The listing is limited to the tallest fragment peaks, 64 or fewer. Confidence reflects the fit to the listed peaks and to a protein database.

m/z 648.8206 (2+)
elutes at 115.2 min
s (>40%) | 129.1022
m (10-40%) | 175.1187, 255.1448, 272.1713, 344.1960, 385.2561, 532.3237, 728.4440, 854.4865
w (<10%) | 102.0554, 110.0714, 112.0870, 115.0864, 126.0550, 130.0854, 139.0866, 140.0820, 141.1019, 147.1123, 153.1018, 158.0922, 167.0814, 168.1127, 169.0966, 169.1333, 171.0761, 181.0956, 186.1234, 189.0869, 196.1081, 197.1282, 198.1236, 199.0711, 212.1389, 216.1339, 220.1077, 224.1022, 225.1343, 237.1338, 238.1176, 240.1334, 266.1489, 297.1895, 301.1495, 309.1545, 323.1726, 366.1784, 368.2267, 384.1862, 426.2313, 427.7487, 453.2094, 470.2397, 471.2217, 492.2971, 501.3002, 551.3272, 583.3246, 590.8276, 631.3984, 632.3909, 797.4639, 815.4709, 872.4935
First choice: ESKGS[Phospho]PVFLPR - 55%; ES[Phospho]KGSPVFLPR - 40%
Species: Homo sapiens
Observed mass: 1295.627 Da
Fragment assignments, taking the likeliest candidate: 728.4440 [y6], 854.4865 [y8-H3PO4], 272.1713 [y2], 255.1448 [y2-NH3], 532.3237 [y4], 175.1187 [y1], 385.2561 [y3], 344.1960 [internal PVF], 797.4639 [y7-H3PO4], 216.1339 [internal SK], 186.1234 [internal KG], 102.0554 [a1], 169.1333 [internal PV-CO], 197.1282 [internal PV], 384.1862 [b4-H2O], 198.1236 [internal SK-H2O], 471.2217 [b5-H3PO4], 199.0711 [b2-H2O], 427.7487 [y8-H3PO4^2], 189.0869 [a2], 158.0922 [y1-NH3], 368.2267 [y3-NH3], 112.0870 [immonium R-NH3]

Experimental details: Biological source: Homo sapiens. Recorded for this sample: health: multiple myeloma; strain: MM.1S; extract: phosphopeptide enrichment (Fe3+-IMAC). Proteins were proteolysed with trypsin. Fragmentation: HCD; instrument: Q Exactive Plus.